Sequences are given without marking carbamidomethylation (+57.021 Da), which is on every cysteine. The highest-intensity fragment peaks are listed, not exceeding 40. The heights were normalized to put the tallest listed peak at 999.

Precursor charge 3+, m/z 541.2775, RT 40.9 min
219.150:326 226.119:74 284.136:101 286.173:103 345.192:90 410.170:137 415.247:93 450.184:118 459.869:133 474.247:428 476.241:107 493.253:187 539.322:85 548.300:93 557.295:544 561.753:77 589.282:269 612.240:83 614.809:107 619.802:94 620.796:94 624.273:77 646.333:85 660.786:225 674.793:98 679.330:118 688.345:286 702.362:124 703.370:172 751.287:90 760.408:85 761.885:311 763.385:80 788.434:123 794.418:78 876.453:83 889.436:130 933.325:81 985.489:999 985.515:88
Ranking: {"VFFDKPWIDAMPR": "99%"}
Mods: none
Elemental formula: C78H112N18O18S
Calculated monoisotopic mass: 1620.8123 Da
Mass error: -1.0 ppm
Share of listed intensity explained: 59%
Backbone bonds with an ion: 8 of 12
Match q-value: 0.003
Species: Caulobacter vibrioides
Neutral mass: 1620.811 Da
Peak labels:
a2: 219.150
int. FFD: 410.170
y4: 474.247
y8²⁺: 493.253
y9-H2O²⁺: 548.300
y9²⁺: 557.295
y5: 589.282
y10²⁺: 614.809
y11-H2O²⁺: 679.330
y11²⁺: 688.345
y6: 702.362
y12²⁺: 761.885
y8: 985.489

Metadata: Material from Caulobacter vibrioides NA1000 was analysed. Sample details: strain: NA1000; material: whole cells. Proteins were subjected to digestion with trypsin. The data come from timsTOF Pro.